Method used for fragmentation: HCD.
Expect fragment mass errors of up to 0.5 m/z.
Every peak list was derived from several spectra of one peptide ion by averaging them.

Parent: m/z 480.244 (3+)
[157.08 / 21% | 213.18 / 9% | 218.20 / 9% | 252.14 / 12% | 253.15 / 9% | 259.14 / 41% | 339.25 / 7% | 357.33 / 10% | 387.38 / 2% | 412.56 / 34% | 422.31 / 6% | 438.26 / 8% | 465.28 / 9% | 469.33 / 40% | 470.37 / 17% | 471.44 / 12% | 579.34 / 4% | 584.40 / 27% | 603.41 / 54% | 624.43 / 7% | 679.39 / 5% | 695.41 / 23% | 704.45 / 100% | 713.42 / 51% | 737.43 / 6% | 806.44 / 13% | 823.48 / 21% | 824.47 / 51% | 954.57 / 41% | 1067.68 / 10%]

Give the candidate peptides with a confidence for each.
IEELLQEDHNAK [high, 99%]

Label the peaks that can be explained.
y7-17 824.47, y6 713.42, y8 954.57, y4 469.33, y5 584.40, y6-18 695.41, y7-18 823.48, y4 iso1 470.37, y6^2 357.33, y9 1067.68, y2 218.20

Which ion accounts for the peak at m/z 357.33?
m/z 357.33 is assigned as y6^2, that is, the last 6 residues (EDHNAK), charge 2+.